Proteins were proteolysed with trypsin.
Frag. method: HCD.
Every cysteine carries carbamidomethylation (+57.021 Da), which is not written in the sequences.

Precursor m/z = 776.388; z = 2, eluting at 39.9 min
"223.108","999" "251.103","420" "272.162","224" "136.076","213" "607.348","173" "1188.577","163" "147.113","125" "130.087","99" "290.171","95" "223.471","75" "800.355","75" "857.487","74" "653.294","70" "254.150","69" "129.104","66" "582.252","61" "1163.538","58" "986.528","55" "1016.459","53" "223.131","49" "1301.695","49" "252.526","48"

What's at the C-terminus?
That is lysine (K).

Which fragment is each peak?
147.113 is y1 | 290.171 is y2 | 607.348 is y5 | 857.487 is y7 | 986.528 is y8 | 1188.577 is y10 | 251.103 is b2 | 1016.459 is b9 | 1163.538 is b10 | 129.104 is y1-H2O | 130.087 is y1-NH3 | 272.162 is y2-H2O | 223.108 is a2 | 136.076 is imm(Y)

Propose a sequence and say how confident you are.
SYLSDEHIAFVE[Methyl]K [fairly high, 90%]

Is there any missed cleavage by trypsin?
None.